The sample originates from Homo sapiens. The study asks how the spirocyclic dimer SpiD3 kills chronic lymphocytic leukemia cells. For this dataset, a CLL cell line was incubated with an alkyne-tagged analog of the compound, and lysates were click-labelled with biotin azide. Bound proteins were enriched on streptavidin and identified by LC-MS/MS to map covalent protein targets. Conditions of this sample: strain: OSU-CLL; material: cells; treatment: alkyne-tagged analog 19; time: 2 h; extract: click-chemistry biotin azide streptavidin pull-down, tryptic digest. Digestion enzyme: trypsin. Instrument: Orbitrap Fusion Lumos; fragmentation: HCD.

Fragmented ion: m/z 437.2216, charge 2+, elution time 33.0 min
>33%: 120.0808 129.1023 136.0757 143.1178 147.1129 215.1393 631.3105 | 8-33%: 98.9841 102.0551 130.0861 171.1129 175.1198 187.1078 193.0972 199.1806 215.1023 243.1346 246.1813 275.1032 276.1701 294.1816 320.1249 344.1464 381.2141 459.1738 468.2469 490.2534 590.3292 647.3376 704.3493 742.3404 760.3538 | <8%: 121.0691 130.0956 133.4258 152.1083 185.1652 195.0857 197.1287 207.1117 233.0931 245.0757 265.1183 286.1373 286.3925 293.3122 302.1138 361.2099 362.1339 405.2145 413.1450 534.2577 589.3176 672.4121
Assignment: LEYSSFK
Confidence: very high
Explained intensity: 50%
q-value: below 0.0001
Source protein: Kinesin-like protein KIF15 (KIF15, Q9NS87)
Organism: Homo sapiens
Precursor neutral mass: 872.429 Da
Ions assigned: 102.0551 = immonium E, 120.0808 = immonium F, 129.1023 = y1-H2O, 130.0861 = y1-NH3, 136.0757 = immonium Y, 147.1129 = y1, 215.1393 = a2, 243.1346 = b2, 276.1701 = y2-H2O, 294.1816 = y2, 381.2141 = y3, 468.2469 = y4, 631.3105 = y5, 742.3404 = y6-H2O, 760.3538 = y6